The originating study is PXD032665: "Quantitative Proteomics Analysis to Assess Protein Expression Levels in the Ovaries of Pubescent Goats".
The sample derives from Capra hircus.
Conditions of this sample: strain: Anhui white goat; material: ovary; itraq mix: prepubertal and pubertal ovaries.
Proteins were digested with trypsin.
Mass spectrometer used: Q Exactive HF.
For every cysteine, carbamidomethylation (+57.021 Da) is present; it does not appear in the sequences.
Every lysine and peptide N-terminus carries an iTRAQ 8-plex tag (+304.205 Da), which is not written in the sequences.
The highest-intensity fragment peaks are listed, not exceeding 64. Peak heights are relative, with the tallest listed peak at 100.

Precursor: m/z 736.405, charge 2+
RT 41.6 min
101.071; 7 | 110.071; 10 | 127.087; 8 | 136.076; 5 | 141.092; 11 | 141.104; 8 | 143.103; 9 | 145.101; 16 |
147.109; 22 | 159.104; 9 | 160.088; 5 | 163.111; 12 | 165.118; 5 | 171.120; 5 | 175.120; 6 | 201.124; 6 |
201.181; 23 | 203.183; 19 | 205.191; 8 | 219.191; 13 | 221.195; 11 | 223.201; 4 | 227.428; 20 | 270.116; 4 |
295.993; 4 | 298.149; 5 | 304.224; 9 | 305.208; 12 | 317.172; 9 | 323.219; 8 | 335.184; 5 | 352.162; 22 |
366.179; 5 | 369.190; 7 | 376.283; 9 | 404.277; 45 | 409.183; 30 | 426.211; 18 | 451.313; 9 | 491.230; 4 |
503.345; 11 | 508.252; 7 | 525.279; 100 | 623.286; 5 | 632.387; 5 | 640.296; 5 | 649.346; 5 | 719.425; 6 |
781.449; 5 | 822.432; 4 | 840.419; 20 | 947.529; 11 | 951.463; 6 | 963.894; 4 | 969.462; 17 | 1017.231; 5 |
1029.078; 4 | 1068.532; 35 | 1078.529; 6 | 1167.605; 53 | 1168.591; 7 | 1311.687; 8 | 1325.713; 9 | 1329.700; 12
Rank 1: VVESLDVGPD[Dehydrated]R, probability 0.85
PTMs: dehydration on D10 | Molecular formula: C57[13C]7H106N17[15N]O21 | Explained intensity: 47% | Cleavages seen: 9 of 10 | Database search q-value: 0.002 | Measured neutral mass: 1470.795 Da | Order taken from the database: P9-D10
Peak assignments:
mz,ion
175.120,y1
201.124,internal SL
352.162,y3-17
369.190,y3
376.283,a1
404.277,b1
409.183,y4-17
426.211,y4
503.345,b2
508.252,y5-17
525.279,y5
623.286,y6-17
632.387,b3
640.296,y6
719.425,b4
840.419,y8
947.529,b6
951.463,y9-18
969.462,y9
1068.532,y10